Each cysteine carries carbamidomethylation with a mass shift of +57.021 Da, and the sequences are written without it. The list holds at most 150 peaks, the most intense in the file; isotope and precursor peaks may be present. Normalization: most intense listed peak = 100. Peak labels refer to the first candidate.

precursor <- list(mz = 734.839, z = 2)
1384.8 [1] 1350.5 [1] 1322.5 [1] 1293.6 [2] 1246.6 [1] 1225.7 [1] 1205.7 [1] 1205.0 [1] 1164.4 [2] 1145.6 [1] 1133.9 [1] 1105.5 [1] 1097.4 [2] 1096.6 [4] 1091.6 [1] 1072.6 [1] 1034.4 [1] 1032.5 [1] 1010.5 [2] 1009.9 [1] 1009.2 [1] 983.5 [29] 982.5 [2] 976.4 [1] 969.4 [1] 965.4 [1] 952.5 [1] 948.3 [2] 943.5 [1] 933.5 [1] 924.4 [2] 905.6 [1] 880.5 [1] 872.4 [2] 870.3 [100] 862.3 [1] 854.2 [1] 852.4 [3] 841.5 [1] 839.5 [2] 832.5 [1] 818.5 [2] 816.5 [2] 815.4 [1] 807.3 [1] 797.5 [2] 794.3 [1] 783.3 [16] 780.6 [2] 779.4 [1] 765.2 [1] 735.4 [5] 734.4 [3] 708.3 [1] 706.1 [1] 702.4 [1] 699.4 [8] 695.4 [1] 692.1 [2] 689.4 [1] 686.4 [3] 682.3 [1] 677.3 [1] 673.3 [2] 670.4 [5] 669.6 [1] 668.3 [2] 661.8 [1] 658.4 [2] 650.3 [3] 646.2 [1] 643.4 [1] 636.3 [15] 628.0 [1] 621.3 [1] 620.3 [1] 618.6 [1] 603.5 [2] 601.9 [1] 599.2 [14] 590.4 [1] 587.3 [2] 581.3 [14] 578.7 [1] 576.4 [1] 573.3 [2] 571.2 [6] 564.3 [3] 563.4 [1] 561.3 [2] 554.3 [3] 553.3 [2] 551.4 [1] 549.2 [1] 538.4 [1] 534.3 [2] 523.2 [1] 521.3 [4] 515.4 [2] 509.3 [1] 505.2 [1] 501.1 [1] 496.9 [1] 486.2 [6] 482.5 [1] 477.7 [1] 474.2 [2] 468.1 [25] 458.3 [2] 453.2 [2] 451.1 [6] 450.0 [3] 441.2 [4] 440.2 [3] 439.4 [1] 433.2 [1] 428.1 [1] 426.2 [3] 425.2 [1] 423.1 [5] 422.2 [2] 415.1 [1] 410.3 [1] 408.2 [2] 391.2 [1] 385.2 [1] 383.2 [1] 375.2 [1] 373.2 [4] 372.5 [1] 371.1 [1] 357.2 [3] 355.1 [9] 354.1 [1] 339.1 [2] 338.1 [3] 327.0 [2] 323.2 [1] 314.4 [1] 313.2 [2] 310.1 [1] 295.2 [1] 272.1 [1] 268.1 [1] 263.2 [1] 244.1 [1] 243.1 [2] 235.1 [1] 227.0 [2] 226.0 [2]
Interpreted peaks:
870.3	y7
983.5	y8
468.1	b4-H2O
783.3	y6
636.3	y5
599.2	b5
581.3	b5-H2O
355.1	b3-H2O
486.2	b4
670.4	y11^2+
521.3	y4
373.2	b3
1096.6	y9
686.4	b6
852.4	y7-H2O
668.3	b6-H2O
816.5	b7-NH3
227.0	b2-NH3
226.0	b2-H2O
1097.4	y9 M+1
Candidate: ENELISFDCDVK
Probability correct: 99%
Could also be: none in contention
Mods: only the fixed ones
Theoretical neutral mass: 1467.6552 Da
Bonds covered: 7 of 11
Measured neutral mass: 1467.663 Da

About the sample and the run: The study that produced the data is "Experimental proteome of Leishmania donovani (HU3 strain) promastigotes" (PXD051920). Sample organism: Leishmania donovani. Recorded for this sample: strain: HU3; material: promastigote cells; time: mid-logarithmic growth phase; medium: RPMI with 10% fetal bovine serum and hemin. Enzyme used for proteolysis: trypsin. The data come from LTQ Orbitrap Velos. Fragment masses are of low resolution, good to about 0.5 m/z.